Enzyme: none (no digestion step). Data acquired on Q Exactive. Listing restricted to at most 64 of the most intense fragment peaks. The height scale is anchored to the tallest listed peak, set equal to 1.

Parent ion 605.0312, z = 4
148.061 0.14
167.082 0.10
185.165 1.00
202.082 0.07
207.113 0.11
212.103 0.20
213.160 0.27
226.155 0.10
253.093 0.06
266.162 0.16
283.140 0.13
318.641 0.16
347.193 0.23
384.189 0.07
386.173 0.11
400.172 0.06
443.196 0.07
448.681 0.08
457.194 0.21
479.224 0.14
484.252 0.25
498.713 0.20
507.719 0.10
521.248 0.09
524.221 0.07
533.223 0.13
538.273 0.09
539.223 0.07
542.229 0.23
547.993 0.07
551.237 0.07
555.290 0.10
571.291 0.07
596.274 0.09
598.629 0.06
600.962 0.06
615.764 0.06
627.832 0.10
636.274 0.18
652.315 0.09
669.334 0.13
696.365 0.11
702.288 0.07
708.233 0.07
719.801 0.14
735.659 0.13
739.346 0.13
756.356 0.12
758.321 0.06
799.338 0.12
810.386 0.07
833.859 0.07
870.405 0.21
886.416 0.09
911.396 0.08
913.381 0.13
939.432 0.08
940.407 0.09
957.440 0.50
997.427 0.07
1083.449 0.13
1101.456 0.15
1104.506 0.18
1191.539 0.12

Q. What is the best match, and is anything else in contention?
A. VLPNATHDYNTSFSNSNAHKAE
Confidence: 99%
Lower-ranked matches: none

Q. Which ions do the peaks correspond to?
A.
m/z 185.165: a2
m/z 957.440: y9
m/z 213.160: b2
m/z 484.252: y4
m/z 347.193: y3
m/z 870.405: y8
m/z 212.103: internal-PN
m/z 636.274: internal-PNATHD
m/z 1104.506: y10
m/z 266.162: internal-HK
m/z 479.224: y9++
m/z 148.061: y1
m/z 669.334: y6
m/z 735.659: y20+++
m/z 283.140: internal-PNA
m/z 1191.539: y11
m/z 555.290: y5
m/z 940.407: y9-NH3
m/z 521.248: internal-PNATH
m/z 596.274: y11++
m/z 939.432: y9-H2O
m/z 911.396: y16++
m/z 384.189: internal-PNAT
m/z 202.082: internal-SN
m/z 833.859: y15-H2O++
m/z 253.093: internal-HD

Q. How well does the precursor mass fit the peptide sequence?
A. Error -3.6 ppm vs. calculated m/z 605.0334.

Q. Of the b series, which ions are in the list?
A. b2.